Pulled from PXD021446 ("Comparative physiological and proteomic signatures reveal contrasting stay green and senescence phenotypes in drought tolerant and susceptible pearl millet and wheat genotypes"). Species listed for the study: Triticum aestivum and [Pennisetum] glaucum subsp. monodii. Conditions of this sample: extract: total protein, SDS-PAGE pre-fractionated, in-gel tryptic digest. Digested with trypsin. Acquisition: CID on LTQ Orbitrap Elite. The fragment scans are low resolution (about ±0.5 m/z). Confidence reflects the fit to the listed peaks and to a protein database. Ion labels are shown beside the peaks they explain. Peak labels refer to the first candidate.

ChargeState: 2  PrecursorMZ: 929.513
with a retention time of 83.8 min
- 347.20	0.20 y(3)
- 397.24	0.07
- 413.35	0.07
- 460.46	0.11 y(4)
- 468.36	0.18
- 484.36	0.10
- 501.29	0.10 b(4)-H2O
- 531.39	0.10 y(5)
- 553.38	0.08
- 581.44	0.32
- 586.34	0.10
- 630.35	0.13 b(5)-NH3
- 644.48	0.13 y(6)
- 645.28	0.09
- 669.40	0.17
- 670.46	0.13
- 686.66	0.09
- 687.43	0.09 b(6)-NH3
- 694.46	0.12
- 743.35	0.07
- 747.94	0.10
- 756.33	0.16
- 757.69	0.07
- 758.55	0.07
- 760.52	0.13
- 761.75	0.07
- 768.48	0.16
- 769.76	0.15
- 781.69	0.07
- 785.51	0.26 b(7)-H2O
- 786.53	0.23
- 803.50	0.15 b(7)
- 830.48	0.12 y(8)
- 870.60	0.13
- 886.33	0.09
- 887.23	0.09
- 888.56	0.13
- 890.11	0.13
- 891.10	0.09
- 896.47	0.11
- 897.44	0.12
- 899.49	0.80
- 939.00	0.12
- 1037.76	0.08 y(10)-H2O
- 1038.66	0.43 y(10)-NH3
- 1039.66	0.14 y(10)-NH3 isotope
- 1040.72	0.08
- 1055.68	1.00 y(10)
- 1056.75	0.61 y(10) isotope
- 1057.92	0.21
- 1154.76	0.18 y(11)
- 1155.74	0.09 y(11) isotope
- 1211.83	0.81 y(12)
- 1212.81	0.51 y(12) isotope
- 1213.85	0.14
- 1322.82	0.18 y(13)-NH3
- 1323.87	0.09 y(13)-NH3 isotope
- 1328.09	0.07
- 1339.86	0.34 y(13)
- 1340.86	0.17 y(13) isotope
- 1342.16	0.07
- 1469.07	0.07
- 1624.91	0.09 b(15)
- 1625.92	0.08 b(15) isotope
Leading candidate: EFAK[Carbamyl]QGVQPGELAIISK (prob. 0.55); else [Carbamyl]-EFAKQGVQPGELAIISK (prob. 0.30); else other (prob. 0.15)
These differ only in where the modification sits.
Measured neutral mass: 1857.011 Da